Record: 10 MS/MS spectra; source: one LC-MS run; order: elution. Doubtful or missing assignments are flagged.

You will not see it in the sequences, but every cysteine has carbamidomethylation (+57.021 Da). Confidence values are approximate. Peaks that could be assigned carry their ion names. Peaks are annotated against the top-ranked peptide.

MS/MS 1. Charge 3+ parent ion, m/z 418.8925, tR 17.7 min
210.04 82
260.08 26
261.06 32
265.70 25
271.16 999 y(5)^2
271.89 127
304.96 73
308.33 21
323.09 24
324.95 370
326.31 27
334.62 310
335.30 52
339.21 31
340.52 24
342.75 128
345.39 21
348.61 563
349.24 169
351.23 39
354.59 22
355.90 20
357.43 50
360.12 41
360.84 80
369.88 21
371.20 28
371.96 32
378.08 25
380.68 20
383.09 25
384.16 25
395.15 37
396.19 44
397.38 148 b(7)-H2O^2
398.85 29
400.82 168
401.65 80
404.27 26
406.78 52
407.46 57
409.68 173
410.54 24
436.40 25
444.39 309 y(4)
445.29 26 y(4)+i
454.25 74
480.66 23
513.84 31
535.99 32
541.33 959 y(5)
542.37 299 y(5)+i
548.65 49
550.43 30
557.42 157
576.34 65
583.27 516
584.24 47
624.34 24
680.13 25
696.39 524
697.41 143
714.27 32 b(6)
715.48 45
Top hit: EVDKELPPAEK
Conf.: 85%
Chemical formula: C55H91N13O20; Mass error: +4.2 ppm; Matched intensity: 36%; Taxon: Trypanosoma brucei; Stretches of unproven order: E1-L6, P8-K11

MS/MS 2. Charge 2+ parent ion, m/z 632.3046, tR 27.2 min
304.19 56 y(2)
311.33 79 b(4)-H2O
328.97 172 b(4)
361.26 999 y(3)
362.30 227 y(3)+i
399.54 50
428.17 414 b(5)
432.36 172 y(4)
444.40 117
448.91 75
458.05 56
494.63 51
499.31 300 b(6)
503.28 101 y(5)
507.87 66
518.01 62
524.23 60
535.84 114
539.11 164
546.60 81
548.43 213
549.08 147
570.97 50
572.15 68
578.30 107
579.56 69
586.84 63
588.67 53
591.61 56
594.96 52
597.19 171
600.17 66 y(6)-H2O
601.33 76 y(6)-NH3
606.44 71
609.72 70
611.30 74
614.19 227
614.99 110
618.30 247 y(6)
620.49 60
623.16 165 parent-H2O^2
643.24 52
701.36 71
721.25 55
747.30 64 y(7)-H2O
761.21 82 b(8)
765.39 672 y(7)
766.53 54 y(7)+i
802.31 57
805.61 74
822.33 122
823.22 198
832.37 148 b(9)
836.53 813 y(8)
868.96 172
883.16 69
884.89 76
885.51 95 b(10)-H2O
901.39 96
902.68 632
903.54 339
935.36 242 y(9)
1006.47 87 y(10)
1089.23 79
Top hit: DAAAVAFDAAGER
Conf.: 99%
Chemical formula: C53H82N16O20; Mass error: +4.4 ppm; Matched intensity: 53%; Taxon: Trypanosoma brucei; Stretches of unproven order: D1-A3, E12-R13

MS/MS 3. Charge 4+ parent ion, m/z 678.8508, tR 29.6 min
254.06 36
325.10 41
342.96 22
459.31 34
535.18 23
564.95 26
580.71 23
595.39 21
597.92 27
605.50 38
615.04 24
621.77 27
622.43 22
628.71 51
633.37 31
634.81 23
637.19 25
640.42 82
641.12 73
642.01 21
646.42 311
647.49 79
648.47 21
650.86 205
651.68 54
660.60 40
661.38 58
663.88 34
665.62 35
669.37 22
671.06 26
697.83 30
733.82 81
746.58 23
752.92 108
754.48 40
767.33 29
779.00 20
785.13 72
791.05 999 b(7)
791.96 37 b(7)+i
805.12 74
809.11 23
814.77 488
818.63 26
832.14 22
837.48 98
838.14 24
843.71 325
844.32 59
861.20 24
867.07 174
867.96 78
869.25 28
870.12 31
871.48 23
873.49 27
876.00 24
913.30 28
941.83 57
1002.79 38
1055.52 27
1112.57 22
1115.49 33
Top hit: DKALEAYTQAM[Oxidation]QYNASLKPTSPIR
Conf.: 40%

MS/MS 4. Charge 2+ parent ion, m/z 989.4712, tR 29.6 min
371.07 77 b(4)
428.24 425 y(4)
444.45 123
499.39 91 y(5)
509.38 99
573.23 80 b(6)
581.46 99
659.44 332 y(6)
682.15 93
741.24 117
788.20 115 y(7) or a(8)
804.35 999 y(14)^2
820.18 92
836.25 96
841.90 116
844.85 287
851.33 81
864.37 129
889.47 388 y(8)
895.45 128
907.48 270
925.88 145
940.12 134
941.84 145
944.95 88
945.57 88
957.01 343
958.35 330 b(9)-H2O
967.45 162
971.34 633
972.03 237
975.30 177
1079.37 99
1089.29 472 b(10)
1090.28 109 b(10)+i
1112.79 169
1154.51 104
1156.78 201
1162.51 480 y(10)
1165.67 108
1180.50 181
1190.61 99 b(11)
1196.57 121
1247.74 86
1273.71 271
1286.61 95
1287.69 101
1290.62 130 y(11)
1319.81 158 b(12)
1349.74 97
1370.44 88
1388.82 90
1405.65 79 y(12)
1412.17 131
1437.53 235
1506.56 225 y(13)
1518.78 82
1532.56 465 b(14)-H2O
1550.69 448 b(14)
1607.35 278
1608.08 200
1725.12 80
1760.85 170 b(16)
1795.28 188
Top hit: DVGVTTDQCLTECAPLAK
Conf.: 99%
Chemical formula: C81H136N22O31S2; Mass error: +4.8 ppm; Matched intensity: 45%; Taxon: Trypanosoma brucei; Stretches of unproven order: D1-V4, C9-L10, P15-L16, A17-K18

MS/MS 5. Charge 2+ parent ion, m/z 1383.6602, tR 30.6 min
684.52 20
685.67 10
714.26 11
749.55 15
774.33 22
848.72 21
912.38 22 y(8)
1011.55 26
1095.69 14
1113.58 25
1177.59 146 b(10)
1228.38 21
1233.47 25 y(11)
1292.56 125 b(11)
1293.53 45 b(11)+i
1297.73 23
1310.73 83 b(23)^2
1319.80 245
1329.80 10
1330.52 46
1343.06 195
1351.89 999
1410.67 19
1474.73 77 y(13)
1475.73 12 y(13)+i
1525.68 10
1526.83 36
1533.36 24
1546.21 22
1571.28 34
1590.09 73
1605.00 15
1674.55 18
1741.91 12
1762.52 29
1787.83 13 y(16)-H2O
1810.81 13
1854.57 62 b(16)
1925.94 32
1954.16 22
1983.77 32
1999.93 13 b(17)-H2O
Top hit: VREQLSTM[Oxidation]TDDLQGTYYPLSGM[Oxidation]TK
Conf.: 90%
Chemical formula: C117H188N30O43S2; Mass error: +6.2 ppm; Matched intensity: 23%; Stretches of unproven order: V1-D10, L12-Q13, G14-Y16, Y17-T23

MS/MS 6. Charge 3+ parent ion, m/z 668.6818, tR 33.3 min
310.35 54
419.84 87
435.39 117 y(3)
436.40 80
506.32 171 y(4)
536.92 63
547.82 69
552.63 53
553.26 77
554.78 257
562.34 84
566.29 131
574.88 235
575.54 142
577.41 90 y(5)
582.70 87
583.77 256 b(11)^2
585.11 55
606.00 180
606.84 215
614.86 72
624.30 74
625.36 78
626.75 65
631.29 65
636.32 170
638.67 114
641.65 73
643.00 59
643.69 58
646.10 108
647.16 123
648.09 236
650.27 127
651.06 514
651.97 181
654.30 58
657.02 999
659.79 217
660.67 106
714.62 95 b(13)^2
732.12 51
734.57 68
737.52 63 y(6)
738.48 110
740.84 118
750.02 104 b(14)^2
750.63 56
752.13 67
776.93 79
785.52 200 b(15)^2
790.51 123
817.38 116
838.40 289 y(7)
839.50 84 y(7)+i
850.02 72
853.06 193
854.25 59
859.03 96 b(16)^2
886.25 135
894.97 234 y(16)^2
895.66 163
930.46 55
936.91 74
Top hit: NTGDLKEPPTITCAAFLR
Conf.: 99%
Chemical formula: C87H142N24O28S; Mass error: +4.5 ppm; Matched intensity: 21%; Taxon: Trypanosoma brucei; Stretches of unproven order: N1-T2, G3-I11, L17-R18

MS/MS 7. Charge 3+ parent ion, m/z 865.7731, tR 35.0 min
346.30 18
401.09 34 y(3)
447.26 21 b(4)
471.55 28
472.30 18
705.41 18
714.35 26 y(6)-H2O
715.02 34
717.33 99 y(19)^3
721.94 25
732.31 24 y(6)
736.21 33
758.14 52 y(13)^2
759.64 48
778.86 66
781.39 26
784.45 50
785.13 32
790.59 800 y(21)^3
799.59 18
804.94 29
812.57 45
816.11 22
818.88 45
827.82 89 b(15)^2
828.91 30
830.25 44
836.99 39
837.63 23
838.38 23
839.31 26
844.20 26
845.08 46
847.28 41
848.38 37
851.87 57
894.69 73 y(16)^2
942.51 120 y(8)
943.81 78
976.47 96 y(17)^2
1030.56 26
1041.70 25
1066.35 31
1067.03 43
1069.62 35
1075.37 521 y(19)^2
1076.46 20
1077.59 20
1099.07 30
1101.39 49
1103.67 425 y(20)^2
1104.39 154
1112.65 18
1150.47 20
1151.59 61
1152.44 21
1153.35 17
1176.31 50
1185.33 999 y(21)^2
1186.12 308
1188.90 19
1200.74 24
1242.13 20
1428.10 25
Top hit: ILYGPTYSSVTDRLSPITDDEPR
Conf.: 90%
Chemical formula: C114H179N29O40; Mass error: +4.3 ppm; Matched intensity: 62%; Taxon: Trypanosoma brucei; Stretches of unproven order: P5-T6, S8-V10, T11-S15, P16-I17, T18-D20, E21-R23

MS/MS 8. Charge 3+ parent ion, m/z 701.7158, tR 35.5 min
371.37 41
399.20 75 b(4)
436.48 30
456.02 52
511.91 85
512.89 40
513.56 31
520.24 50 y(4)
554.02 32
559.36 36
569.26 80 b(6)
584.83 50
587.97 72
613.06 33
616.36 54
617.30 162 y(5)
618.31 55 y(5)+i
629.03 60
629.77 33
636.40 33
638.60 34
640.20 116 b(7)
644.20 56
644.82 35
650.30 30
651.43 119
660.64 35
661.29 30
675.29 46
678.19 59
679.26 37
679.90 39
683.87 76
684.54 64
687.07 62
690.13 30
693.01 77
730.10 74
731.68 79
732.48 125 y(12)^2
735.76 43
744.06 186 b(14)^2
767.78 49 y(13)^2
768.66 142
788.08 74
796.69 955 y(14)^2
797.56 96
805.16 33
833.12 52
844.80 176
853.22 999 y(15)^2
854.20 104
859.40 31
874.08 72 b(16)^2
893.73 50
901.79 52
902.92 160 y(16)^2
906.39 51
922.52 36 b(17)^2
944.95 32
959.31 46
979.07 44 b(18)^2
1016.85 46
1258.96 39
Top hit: ADLVIGAYRDQNGLPYPLK
Conf.: 99%
Chemical formula: C96H151N25O28; Mass error: +4.5 ppm; Matched intensity: 54%; Taxon: Trypanosoma brucei; Stretches of unproven order: A1-L3, Y8-L14

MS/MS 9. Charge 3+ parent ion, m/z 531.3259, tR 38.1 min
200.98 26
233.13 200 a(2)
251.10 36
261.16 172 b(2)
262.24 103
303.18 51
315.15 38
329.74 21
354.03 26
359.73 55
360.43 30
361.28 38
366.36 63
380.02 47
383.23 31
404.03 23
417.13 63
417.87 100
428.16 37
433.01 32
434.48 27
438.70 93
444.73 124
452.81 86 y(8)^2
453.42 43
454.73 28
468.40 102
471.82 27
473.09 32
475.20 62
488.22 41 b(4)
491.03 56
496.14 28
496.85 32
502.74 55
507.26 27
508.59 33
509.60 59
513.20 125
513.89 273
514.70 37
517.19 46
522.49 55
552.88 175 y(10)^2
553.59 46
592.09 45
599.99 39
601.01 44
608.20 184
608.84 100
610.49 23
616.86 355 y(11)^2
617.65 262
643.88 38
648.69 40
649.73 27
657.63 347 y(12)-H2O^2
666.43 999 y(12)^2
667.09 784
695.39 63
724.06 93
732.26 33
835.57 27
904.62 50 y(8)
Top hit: FLVQTVPLHLPLSK
Conf.: 99%
Chemical formula: C77H126N18O18; Mass error: +3.8 ppm; Matched intensity: 38%; Taxon: Trypanosoma brucei; Stretches of unproven order: F1-L2, T5-V6, P7-K14

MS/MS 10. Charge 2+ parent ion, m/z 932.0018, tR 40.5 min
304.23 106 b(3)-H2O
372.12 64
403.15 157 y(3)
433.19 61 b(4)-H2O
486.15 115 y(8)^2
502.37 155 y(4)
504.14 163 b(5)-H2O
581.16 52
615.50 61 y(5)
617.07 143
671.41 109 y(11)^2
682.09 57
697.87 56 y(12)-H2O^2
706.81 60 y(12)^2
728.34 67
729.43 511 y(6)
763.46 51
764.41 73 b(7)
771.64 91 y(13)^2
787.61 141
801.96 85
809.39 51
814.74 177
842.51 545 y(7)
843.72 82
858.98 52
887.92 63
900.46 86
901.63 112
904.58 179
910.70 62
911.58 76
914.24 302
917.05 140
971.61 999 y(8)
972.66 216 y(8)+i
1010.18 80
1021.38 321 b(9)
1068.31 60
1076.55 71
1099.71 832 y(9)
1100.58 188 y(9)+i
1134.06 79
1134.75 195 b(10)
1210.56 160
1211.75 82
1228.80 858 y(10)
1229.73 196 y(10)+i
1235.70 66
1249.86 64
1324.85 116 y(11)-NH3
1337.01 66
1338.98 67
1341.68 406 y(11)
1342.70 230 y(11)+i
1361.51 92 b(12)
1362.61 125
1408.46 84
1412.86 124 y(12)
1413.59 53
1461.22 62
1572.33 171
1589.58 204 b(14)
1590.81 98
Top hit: SFSEALEKELNLVEVR
Conf.: 99%
Chemical formula: C82H135N21O28; Mass error: +5.6 ppm; Matched intensity: 68%; Taxon: Trypanosoma brucei; Stretches of unproven order: S1-S3, V15-R16

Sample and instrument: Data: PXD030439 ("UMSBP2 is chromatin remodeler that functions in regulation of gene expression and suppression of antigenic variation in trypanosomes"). Source organism: Trypanosoma brucei. The study examines whether the Trypanosoma brucei zinc-finger protein UMSBP2 acts as a chromatin remodeler. Proteins binding UMSBP2 were captured from cell lysate on an affinity column carrying UMSBP2, eluted with high salt, separated by SDS-PAGE, and gel bands were identified by LC-MS/MS. Cell lysate passed over TbUMSBP2 affinity column; high-salt eluates separated by SDS-PAGE, bands excised and trypsin-digested; peptides analysed by LC-MS/MS on LTQ Orbitrap. Sample conditions: material: cell lysate; treatment: affinity pull-down with TbUMSBP2 bait; extract: high-salt eluate, SDS-PAGE gel band, tryptic digest. Digestion: trypsin. Acquisition: CID on LTQ Orbitrap. MS2 resolution: low (0.5 m/z tolerance).